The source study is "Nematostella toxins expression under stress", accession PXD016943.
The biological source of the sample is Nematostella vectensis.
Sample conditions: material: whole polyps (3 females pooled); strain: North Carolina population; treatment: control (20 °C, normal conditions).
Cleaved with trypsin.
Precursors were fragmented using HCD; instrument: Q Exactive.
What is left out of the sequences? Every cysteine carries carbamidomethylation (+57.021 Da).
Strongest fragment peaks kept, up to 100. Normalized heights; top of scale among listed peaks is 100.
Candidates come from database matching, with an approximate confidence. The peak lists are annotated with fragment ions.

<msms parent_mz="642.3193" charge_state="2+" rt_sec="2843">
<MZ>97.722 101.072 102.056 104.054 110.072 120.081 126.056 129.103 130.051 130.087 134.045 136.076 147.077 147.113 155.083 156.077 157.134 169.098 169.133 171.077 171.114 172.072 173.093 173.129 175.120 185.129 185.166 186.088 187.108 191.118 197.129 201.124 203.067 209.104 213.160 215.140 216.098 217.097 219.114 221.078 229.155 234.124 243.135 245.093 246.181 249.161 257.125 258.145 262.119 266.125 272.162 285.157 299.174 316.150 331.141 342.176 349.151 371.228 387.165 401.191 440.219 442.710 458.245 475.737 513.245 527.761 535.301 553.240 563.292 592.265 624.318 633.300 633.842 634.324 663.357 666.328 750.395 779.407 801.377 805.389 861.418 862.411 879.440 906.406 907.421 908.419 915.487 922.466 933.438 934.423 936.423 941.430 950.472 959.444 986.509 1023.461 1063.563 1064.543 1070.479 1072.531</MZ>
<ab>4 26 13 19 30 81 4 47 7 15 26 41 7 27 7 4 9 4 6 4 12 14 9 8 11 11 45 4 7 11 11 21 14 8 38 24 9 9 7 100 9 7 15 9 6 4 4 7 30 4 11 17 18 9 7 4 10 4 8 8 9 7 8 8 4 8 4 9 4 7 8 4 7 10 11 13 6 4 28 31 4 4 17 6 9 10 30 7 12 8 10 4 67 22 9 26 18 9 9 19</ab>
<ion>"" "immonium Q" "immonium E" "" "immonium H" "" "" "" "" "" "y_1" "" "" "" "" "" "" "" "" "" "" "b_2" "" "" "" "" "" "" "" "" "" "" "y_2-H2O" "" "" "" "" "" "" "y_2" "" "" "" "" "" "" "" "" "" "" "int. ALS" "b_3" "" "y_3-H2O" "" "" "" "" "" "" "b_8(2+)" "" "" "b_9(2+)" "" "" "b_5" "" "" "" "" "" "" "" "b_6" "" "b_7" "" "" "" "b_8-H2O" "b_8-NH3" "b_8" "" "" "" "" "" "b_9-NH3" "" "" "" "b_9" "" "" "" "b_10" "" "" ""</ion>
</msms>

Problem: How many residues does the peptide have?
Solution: Number of residues: 12.

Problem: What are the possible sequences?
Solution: NGLIHQSEALSD
How sure: very strong

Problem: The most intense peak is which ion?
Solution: The identity of the m/z 221.078 peak is y_2: the last 2 residues (SD), charge 1+.

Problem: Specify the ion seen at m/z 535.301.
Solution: m/z 535.301 is due to b_5, that is, the first 5 residues (NGLIH), charge 1+.

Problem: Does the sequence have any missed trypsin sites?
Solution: It has none.